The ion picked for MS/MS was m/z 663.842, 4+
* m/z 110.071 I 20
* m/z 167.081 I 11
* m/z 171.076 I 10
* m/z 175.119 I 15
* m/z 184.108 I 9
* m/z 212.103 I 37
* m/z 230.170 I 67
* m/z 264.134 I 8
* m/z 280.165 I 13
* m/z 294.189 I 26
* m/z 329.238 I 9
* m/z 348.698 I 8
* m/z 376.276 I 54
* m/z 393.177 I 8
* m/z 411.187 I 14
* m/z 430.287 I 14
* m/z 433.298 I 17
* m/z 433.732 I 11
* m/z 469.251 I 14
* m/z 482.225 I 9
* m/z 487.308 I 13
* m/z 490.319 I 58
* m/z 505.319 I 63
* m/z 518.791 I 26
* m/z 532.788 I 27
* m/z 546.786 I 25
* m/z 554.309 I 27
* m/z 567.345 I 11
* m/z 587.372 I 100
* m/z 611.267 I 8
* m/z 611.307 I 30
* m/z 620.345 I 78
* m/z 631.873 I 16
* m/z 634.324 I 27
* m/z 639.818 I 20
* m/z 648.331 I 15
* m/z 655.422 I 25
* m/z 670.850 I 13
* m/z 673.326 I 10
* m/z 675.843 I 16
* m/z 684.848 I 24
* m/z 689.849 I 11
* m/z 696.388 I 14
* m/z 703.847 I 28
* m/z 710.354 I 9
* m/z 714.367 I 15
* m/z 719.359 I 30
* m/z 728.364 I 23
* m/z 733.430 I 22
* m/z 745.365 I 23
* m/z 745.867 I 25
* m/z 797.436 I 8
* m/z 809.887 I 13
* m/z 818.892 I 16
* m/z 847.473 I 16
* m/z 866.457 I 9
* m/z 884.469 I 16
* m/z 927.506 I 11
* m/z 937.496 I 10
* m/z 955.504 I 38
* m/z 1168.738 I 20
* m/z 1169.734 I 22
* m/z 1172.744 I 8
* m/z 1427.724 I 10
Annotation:
y1 +K[+229.1629]: 376.276
y2 +G: 433.298
y3 +G: 490.319
y4 +P: 587.372
y4^2: 294.189
b7^2: 518.791
b8^2 +A: 554.309
b9^2 +C[+57.0215]: 634.324
b10^2 +T: 684.848
b11^2 +S: 728.364
b10-H2O^2: 675.843
b11-H2O^2: 719.359
int. PGG: 212.103
int. PPSE: 411.187
int. PPSEA: 482.225
int. PPSEAE: 611.267
intact tag: 230.170
Ranked matches:
1. [+229.1629]-ERPQPAQAC[+57.0215]TSPPSEAEPGGK[+229.1629] | 90%
PTMs: a TMT 6/10/11-plex tag on the N-terminus, carbamidomethylation on C9 and a TMT 6/10/11-plex tag on K21
Formula: C106[13C]8H184N30[15N]2O38S
Monoisotopic mass: 2651.3379 Da
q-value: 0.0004
Residues the ladder does not order: E1-Q7, P12-E17
Another precursor seems to contribute: [+229.1629]-VTHETSAHEGQTEAPNIDEK[+229.1629]/4 at m/z 663.59, with b2 430.287, y2 505.319, b3 567.345, y3 620.345, b4 696.388, y4 733.430, b5 797.436, y5 847.473, b6 884.469, b7 955.504

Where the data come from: The sample was sourced from Sus scrofa domesticus. Conditions of this sample: material: lung tissue; tmt mix: control and hydrogen sulfide inhalation lung samples; fraction: fraction 4. The peptides come from proteins digested with trypsin. MS/MS on Orbitrap Fusion Lumos, fragmentation by HCD.